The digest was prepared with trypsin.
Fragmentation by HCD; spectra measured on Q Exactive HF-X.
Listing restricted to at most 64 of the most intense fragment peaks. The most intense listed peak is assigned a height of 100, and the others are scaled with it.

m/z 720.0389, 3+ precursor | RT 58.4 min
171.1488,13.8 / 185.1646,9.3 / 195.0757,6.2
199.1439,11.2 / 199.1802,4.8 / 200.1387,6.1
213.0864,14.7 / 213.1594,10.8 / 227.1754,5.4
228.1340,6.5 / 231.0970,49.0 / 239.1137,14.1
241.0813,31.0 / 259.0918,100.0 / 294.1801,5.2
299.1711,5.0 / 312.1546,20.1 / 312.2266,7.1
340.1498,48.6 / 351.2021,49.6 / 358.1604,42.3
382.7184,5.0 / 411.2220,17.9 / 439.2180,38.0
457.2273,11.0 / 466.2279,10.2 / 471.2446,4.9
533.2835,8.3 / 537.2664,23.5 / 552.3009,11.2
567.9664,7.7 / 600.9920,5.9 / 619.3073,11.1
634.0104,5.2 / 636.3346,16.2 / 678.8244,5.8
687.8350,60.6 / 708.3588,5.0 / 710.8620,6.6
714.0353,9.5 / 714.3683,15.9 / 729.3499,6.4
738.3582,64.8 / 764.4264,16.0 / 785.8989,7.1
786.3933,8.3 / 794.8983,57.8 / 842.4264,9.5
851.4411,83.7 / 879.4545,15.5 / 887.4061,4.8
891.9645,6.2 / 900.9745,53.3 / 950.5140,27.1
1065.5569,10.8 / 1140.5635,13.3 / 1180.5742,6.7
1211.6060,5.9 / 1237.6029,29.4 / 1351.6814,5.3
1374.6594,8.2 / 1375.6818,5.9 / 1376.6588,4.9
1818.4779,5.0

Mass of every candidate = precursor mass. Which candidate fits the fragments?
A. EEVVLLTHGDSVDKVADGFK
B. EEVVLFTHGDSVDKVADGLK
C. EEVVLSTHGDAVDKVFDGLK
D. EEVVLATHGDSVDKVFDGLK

Candidate A. Ion types: b and y; matched: 23 for A, 7 for B, 9 for C and 10 for D.

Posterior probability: 0.99
Peak identities: 171.1488: int. VV-CO, 185.1646: int. VL-CO, 199.1439: int. VV, 199.1802: int. LL-CO, 213.1594: int. VL, 227.1754: int. LL, 231.0970: a_2, 239.1137: int. TH, 241.0813: b_2-H2O, 259.0918: b_2, 294.1801: y_2, 312.2266: int. VVL, 340.1498: b_3-H2O, 351.2021: y_3, 358.1604: b_3, 382.7184: y_7²⁺, 439.2180: b_4-H2O, 457.2273: b_4, 466.2279: y_4, 533.2835: y_10²⁺, 537.2664: y_5, 552.3009: b_5-H2O, 619.3073: y_12²⁺, 634.0104: y_18³⁺, 636.3346: y_6, 678.8244: y_13-H2O²⁺, 687.8350: y_13²⁺, 714.0353: precursor-H2O³⁺, 714.3683: precursor-NH3³⁺, 729.3499: y_14-H2O²⁺, 738.3582: y_14²⁺, 764.4264: y_7, 785.8989: y_15-H2O²⁺, 786.3933: y_15-NH3²⁺, 794.8983: y_15²⁺, 851.4411: y_16²⁺, 879.4545: y_8, 891.9645: y_17-H2O²⁺, 900.9745: y_17²⁺, 950.5140: y_18²⁺, 1065.5569: y_10, 1180.5742: b_11, 1237.6029: y_12, 1374.6594: y_13, 1376.6588: b_13-H2O